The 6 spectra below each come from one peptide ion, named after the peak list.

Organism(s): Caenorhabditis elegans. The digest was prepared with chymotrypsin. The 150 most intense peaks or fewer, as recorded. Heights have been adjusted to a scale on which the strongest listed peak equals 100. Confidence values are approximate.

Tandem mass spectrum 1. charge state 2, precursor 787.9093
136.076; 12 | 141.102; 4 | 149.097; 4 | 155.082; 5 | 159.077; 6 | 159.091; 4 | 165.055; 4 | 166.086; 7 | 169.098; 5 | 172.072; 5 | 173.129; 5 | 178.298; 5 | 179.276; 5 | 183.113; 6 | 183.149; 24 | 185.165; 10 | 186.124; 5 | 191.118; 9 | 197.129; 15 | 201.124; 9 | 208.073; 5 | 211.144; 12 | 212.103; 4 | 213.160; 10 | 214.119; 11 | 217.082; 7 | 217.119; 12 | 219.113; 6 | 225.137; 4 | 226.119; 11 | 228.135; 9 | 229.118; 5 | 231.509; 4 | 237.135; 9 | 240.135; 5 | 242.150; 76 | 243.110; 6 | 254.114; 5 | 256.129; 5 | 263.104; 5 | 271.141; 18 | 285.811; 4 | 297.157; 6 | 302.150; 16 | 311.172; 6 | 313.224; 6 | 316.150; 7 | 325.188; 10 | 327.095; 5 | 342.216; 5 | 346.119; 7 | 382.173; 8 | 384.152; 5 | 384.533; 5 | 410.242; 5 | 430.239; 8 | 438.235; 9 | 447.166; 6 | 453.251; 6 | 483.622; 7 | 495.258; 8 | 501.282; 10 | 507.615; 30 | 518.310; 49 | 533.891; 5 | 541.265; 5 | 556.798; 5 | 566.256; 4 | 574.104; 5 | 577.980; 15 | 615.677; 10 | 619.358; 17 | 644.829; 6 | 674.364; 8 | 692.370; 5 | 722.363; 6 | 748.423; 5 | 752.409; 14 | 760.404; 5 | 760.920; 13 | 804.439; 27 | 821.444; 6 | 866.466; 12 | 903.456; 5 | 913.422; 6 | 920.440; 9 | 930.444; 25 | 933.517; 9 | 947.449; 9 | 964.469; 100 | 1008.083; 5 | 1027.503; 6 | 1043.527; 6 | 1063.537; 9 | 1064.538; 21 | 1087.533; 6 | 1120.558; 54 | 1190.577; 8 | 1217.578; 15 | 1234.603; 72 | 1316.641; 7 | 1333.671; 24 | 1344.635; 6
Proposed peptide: GAIVNGVC[Carbamidomethyl]GQTPRVF
Confidence in the match: near certain
Protein match: Vitellogenin-6 (vit-6, P18948)
Location: 488-502
Peak annotations: 964.469 y8+, 242.150 b3+, 1234.603 y11+, 1120.558 y10+, 518.310 y4+, 804.439 y7+, 1333.671 y12+, 271.141 VNG internal, 619.358 y5+, 1217.578 y11-NH3+, 214.119 VN internal, 185.165 IV-CO internal, 501.282 y4-NH3+, 213.160 IV internal, 1063.537 y9+, 947.449 y8-NH3+, 438.235 b5-NH3+, 495.258 b6-NH3+, 346.119 C[Carbamidomethyl]GQ internal, 166.086 y1+, 1316.641 y12-NH3+, 447.166 C[Carbamidomethyl]GQT internal, 172.072 NG internal, 186.124 VN-CO internal

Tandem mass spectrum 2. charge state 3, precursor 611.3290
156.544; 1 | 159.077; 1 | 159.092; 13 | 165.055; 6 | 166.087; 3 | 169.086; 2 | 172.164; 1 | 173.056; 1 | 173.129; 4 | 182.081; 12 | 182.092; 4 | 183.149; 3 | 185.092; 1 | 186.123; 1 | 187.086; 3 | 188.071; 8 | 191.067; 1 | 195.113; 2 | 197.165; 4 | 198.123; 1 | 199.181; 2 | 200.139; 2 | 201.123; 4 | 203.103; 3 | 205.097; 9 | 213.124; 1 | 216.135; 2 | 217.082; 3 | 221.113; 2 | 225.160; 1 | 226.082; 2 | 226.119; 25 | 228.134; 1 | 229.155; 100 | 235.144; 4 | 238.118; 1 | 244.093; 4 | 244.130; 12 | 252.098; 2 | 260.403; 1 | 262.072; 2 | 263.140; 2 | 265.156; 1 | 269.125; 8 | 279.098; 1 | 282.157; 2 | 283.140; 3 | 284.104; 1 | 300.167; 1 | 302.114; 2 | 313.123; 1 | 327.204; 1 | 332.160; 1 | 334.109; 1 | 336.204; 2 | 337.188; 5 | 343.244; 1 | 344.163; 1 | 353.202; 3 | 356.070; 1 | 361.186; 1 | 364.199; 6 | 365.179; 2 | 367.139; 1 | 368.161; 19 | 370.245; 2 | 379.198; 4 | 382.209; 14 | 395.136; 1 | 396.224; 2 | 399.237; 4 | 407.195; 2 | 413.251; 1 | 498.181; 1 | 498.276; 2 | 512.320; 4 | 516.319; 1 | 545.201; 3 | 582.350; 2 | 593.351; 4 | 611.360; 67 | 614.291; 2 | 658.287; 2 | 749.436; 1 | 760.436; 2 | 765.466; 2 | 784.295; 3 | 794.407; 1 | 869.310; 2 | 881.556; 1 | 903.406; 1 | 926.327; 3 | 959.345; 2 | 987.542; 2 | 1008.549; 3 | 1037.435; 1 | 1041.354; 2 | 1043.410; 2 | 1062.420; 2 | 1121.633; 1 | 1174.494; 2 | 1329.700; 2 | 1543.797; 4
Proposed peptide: NGKVIKQLGPQLNEMY
Confidence in the match: very likely
Protein match: Nematode Specific Peptide family (nsph-3.2, Q17633)
Location: 145-160
Peak annotations: 382.209 b4-NH3+, 182.081 y1+, 399.237 b4+, 512.320 b5+, 283.140 b3-NH3+, 760.436 b14++, 582.350 b11++, 282.157 b3-H2O+, 881.556 b8+, 300.167 b3+, 313.123 y2+

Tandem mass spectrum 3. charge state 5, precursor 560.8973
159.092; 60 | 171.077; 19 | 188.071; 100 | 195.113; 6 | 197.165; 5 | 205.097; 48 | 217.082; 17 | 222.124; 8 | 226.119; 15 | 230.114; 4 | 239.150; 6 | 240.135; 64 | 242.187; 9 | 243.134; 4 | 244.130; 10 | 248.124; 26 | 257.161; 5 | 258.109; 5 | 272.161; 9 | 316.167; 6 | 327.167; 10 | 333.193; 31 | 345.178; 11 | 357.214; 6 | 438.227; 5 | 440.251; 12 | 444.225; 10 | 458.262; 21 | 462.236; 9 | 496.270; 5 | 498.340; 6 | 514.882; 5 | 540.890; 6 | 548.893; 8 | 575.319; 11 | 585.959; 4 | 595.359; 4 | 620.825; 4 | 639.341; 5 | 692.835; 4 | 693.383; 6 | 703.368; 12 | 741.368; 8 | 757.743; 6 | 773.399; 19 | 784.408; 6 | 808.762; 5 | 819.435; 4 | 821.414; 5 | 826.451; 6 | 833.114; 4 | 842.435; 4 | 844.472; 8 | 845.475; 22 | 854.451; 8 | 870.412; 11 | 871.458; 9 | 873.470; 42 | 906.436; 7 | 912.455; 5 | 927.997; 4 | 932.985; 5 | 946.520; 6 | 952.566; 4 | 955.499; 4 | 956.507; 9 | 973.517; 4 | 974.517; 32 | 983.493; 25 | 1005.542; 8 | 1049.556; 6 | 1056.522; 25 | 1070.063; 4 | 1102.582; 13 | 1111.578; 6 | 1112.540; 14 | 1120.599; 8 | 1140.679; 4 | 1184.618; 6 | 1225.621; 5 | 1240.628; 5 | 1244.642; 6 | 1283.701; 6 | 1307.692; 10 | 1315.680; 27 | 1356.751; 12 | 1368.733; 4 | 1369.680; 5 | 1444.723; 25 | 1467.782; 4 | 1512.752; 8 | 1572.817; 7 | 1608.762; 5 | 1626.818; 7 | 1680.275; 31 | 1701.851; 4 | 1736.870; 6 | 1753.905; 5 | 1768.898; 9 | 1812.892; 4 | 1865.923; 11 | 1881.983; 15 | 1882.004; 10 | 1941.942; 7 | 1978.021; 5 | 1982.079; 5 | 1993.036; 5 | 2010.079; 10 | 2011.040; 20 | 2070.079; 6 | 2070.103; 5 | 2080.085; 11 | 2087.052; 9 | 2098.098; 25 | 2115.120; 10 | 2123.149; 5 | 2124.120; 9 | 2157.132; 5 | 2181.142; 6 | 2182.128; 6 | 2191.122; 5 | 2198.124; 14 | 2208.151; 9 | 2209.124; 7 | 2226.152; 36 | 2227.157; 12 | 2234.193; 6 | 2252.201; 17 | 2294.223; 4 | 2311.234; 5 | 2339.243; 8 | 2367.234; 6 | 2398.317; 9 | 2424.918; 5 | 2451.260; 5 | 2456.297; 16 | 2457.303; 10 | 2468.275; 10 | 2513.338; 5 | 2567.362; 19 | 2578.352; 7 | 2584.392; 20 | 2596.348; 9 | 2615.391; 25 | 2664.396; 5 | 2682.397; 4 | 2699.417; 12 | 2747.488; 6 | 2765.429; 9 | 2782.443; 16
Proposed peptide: TDKIKQKQEEKEAQRQEQIEKW
Confidence in the match: near certain
Protein match: Lysosome-Related Organelle protein (lro-1, Q23179)
Location: 142-163
Peak annotations: 159.092 imm(W), 205.097 y1+, 2226.152 b18+, 333.193 y2+, 1315.680 y10+, 1444.723 y11+, 2098.098 b17+, 458.262 b4+, 2584.392 y20+, 2567.362 y20-NH3+, 217.082 b2+, 2456.297 y19+, 1356.751 b11+, 2227.157 b18+ iso1, 440.251 b4-H2O+, 2699.417 y21+, 345.178 b3+, 2080.085 b17-H2O+, 575.319 y4+, 327.167 b3-H2O+, 444.225 y3-H2O+, 2468.275 b20+, 2457.303 y19+ iso1, 462.236 y3+, 2208.151 b18-H2O+, 2087.052 y16+, 2339.243 b19+, 1572.817 y12+, 1941.942 y15-NH3+, 2209.124 b18-NH3+, 2578.352 b21-H2O+, 316.167 y2-NH3+, 1049.556 b17++, 1283.701 y20-H2O++, 357.214 DKI internal, 498.340 KIKQ internal, 1244.642 y9+, 2451.260 b20-NH3+, 2070.103 a17+, 2311.234 a19+, 842.435 y13-H2O++, 2682.397 y21-NH3+, 1467.782 b12-H2O+, 819.435 y19+++, 1701.851 y13+, 952.566 b8-H2O+, 1812.892 y14-H2O+

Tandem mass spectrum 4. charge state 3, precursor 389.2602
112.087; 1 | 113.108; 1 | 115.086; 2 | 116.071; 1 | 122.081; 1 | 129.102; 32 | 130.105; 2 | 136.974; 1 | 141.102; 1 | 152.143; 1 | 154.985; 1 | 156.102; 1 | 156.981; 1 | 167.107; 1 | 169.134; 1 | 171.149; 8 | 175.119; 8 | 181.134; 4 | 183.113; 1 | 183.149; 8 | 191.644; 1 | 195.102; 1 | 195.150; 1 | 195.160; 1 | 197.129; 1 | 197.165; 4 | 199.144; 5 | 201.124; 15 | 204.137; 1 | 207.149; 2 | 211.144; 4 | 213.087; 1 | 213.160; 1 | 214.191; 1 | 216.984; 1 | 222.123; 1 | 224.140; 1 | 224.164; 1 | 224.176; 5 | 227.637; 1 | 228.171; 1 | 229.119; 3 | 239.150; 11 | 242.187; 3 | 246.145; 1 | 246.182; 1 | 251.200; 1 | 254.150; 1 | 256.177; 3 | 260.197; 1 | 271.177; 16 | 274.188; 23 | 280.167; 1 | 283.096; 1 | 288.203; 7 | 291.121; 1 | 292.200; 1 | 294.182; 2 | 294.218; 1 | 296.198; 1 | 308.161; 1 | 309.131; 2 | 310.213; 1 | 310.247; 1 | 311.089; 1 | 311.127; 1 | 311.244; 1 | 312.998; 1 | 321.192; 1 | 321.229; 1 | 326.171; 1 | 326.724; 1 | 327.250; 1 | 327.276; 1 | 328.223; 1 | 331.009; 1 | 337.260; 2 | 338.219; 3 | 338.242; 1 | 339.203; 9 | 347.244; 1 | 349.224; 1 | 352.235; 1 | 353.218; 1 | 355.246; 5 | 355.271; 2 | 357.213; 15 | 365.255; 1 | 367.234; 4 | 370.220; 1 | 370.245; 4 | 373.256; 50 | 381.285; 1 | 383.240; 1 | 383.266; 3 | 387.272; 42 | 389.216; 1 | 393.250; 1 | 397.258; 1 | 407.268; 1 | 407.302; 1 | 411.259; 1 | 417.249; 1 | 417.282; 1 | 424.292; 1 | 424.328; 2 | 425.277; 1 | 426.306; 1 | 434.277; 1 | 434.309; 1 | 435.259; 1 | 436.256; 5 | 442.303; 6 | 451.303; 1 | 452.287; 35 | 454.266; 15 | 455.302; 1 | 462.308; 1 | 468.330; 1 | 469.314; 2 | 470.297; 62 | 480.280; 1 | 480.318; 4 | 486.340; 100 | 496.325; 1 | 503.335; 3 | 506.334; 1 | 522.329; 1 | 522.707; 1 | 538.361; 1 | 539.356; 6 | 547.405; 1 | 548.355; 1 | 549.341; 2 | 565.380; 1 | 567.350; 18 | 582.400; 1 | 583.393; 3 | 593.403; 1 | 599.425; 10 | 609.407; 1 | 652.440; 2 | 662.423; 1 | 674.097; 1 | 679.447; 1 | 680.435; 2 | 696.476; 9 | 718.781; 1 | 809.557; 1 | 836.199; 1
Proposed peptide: DLKIPIVVRL
Confidence in the match: near certain
Protein match: Succinate--CoA ligase [ADP-forming] subunit beta, mitochondrial (suca-1, P53588)
Location: 371-380
Peak annotations: 486.340 y4+, 470.297 b4+, 387.272 y3+, 452.287 b4-H2O+, 567.350 b5+, 271.177 y2-NH3+, 357.213 b3+, 201.124 a2+, 599.425 y5+, 339.203 b3-H2O+, 696.476 y6+, 171.149 VV-CO internal, 183.149 IP-CO internal, 288.203 y2+, 539.356 a5+, 442.303 a4+, 199.144 VV internal, 355.246 VVR internal, 211.144 IP internal, 370.245 y3-NH3+, 229.119 b2+, 242.187 LK internal, 256.177 VR internal, 680.435 b6+, 355.271 LKI internal, 549.341 b5-H2O+, 469.314 y4-NH3+, 652.440 a6+, 112.087 imm(R-NH3), 213.160 IV internal, 310.213 PIV internal, 468.330 y4-H2O+, 214.191 LK-CO internal, 679.447 y6-NH3+, 582.400 y5-NH3+, 662.423 b6-H2O+, 809.557 y7+, 565.380 PIVVR internal

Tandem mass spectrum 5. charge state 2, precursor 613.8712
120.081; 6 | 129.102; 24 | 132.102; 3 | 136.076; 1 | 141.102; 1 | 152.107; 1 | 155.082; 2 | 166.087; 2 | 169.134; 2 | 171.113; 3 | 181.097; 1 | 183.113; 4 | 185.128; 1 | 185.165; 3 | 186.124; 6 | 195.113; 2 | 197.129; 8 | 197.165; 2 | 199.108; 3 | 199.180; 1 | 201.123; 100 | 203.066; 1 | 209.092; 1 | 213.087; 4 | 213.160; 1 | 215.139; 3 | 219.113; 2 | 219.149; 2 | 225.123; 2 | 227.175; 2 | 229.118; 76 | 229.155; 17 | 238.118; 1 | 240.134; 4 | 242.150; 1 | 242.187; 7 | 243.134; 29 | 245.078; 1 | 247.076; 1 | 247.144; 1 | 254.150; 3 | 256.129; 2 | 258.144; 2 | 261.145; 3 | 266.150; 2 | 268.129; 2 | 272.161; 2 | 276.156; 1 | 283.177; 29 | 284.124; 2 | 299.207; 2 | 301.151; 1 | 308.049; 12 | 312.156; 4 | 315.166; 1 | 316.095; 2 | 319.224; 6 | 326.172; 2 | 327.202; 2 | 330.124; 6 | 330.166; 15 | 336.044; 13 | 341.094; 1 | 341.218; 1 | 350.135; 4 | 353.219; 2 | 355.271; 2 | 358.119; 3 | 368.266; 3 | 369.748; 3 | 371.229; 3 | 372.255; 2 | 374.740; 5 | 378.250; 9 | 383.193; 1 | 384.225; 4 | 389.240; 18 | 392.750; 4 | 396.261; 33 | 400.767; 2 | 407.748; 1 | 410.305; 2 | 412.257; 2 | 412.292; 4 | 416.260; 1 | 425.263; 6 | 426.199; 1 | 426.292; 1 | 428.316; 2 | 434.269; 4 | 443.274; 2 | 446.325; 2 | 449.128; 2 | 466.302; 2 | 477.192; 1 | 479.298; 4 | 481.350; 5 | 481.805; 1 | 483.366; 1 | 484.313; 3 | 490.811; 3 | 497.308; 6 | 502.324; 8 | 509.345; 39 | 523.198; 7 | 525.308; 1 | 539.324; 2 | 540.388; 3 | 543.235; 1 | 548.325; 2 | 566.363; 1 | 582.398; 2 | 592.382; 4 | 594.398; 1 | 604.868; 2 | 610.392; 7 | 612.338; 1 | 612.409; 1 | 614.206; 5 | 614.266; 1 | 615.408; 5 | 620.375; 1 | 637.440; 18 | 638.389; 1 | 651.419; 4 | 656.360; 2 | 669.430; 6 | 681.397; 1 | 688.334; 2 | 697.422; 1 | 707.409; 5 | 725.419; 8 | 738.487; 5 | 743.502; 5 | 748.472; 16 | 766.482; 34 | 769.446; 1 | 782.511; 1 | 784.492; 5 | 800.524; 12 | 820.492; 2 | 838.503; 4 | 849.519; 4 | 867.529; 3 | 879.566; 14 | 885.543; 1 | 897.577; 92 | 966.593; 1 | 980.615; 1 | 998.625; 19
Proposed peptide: DLTPGKIIKEL
Confidence in the match: near certain
Protein match: Probable S-adenosylmethionine synthase 1 (sams-1, O17680)
Location: 341-351
Peak annotations: 201.123 a2+, 897.577 y8+, 229.118 b2+, 509.345 PGKII internal, 396.261 PGKI internal, 283.177 PGK internal, 243.134 y2-H2O+, 998.625 y9+, 389.240 y3+, 637.440 PGKIIK internal, 330.166 b3+, 879.566 y8-H2O+, 800.524 y7+, 197.129 LT-H2O internal, 725.419 b7+, 502.324 y4+, 242.187 KI internal, 186.124 GK internal, 743.502 y6+, 707.409 b7-H2O+, 240.134 KE-H2O internal, 838.503 b8+, 312.156 b3-H2O+, 412.292 GKII internal, 384.225 TPGK internal, 215.139 LT internal, 371.229 y3-H2O+, 484.313 y4-H2O+, 132.102 y1+, 199.108 TP internal, 490.811 y9-H2O++, 261.145 y2+, 171.113 TP-CO internal, 155.082 PG internal, 548.325 b10++, 258.144 KE internal, 604.868 precursor-H2O++, 372.255 y6++, 256.129 TPG internal, 539.324 b10-H2O++, 299.207 GKI internal, 355.271 KII internal, 227.175 II internal, 820.492 b8-H2O+, 400.767 y7++, 483.366 KIIK internal, 181.097 TP-H2O internal, 697.422 a7+, 980.615 y9-H2O+, 238.118 TPG-H2O internal, 782.511 y7-H2O+, 966.593 b9+, 199.180 II-CO internal

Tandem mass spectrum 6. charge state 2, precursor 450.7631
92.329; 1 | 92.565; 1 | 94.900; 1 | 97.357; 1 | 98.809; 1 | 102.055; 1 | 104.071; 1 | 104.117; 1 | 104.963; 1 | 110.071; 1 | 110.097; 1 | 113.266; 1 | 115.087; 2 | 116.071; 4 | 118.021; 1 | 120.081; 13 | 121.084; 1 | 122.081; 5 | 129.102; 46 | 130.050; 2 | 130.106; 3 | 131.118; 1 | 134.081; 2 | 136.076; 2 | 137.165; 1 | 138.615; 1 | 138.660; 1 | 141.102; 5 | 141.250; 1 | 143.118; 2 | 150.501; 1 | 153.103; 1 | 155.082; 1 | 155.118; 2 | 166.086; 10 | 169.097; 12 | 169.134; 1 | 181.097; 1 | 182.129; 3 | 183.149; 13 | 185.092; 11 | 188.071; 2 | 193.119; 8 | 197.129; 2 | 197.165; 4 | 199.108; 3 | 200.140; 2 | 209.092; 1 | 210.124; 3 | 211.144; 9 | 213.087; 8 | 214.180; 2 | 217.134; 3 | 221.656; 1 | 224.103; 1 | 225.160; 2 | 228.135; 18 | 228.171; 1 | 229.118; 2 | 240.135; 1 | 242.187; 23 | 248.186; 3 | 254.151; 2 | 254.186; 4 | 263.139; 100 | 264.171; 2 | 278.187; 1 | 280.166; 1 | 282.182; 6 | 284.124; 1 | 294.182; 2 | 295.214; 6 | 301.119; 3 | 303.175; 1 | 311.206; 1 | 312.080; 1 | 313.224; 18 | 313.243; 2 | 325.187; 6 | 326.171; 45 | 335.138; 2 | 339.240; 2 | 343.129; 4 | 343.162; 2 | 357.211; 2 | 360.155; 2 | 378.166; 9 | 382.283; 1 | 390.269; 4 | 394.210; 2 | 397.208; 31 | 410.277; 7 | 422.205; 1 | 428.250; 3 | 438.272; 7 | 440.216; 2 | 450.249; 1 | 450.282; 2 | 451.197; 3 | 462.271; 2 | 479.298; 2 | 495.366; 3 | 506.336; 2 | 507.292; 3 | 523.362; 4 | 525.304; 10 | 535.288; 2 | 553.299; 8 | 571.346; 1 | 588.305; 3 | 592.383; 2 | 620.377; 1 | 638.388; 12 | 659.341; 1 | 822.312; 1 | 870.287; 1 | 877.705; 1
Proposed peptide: LKAPIDPF
Confidence in the match: near certain
Protein match: Prolyl carboxy peptidase like protein 5 (pcp-5, P34676)
Location: 46-53
Peak annotations: 263.139 y2+, 326.171 PID internal, 397.208 APID internal, 242.187 b2+, 313.224 b3+, 120.081 imm(F), 638.388 b6+, 166.086 y1+, 378.166 y3+, 410.277 b4+, 295.214 b3-H2O+, 282.182 API internal, 523.362 b5+, 495.366 a5+, 588.305 y5+, 225.160 b2-NH3+, 360.155 y3-H2O+, 506.336 b5-NH3+, 197.129 b4-NH3++, 659.341 y6+, 382.283 a4+, 620.377 b6-H2O+, 121.084 imm(F) iso1